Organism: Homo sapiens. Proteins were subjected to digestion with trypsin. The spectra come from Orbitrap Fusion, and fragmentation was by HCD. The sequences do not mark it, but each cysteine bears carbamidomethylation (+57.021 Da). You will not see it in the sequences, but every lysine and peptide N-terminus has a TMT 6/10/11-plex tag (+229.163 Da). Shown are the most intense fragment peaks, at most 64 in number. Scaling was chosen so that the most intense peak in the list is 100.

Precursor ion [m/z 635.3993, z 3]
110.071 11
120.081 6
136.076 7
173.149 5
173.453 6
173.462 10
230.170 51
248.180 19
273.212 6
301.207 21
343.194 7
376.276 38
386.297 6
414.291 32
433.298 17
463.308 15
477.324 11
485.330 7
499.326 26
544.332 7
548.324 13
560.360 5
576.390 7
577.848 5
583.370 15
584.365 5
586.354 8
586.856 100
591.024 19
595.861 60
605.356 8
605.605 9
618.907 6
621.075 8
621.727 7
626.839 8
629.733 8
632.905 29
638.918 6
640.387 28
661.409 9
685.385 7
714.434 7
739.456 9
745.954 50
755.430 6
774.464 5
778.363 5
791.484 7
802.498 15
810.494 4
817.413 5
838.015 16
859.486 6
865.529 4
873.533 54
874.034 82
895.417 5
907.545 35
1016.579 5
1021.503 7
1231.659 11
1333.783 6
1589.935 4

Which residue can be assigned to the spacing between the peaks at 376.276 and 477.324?
Delta = 101.048; match: threonine (T) (residue mass 101.048).

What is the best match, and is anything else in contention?
ALPEKPAVYTK, 0.99

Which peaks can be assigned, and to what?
[(376.276, "y1"), (477.324, "y2"), (739.456, "y4"), (810.494, "y5"), (907.545, "y6"), (745.954, "y9^2"), (802.498, "y10^2"), (301.207, "b1"), (414.291, "b2"), (640.387, "b4"), (499.326, "b5^2"), (583.370, "b7^2"), (632.905, "b8^2"), (714.434, "b9^2"), (273.212, "a1"), (386.297, "a2"), (136.076, "imm(Y)"), (230.170, "cleaved tag")]